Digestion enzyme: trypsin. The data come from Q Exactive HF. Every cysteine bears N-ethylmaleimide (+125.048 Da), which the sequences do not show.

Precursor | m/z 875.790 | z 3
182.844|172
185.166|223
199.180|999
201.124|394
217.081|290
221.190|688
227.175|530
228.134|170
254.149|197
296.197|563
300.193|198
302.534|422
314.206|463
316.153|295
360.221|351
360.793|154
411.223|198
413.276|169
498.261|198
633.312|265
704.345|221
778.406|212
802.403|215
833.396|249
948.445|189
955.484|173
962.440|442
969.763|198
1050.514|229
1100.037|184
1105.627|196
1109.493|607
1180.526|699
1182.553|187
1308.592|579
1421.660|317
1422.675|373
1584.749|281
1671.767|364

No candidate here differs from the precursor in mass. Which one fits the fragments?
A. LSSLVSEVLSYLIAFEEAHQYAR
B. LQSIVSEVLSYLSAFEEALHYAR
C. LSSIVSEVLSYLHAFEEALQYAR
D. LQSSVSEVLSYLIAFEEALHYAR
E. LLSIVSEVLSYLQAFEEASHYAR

LLSIVSEVLSYLQAFEEASHYAR, listed as E.

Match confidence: secure
Ions assigned:
199.180  a2
201.124  LS internal
217.081  SE internal
227.175  b2
296.197  b3-H2O
300.193  SIV internal
314.206  b3
413.276  LSIV internal
633.312  y5
704.345  y6
833.396  y7
962.440  y8
1050.514  y18^2
1100.037  y19^2
1109.493  y9
1180.526  y10
1308.592  y11
1421.660  y12
1422.675  y12 iso1
1584.749  y13
1671.767  y14